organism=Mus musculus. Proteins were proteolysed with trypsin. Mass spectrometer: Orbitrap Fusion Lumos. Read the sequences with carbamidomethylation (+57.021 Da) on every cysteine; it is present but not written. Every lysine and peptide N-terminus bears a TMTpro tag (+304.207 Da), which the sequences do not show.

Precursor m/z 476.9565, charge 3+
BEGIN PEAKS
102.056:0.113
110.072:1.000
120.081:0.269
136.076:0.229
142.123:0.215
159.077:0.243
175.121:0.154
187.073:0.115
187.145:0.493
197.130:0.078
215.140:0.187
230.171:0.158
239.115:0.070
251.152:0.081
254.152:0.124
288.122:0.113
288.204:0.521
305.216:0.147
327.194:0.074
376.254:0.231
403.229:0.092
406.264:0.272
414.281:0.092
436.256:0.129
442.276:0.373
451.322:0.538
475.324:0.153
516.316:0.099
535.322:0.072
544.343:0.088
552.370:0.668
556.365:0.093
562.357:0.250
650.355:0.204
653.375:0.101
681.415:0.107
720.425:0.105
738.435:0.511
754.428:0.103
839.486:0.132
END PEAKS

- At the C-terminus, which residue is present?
  That is arginine (R).

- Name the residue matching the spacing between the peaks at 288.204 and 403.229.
  The distance between the peaks is 115.025, which fits the residue mass of aspartate (D), 115.027.

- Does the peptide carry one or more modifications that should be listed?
  No reportable modification.

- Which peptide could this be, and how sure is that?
  AVSLTHLDLR, 0.99

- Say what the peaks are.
  175.12 -> y1; 288.20 -> y2; 403.23 -> y3; 516.32 -> y4; 653.38 -> y5; 327.19 -> y5²⁺; 754.43 -> y6; 376.25 -> b1; 475.32 -> b2; 562.36 -> b3; 544.34 -> b3-H2O; 110.07 -> imm. H; 305.22 -> tag ion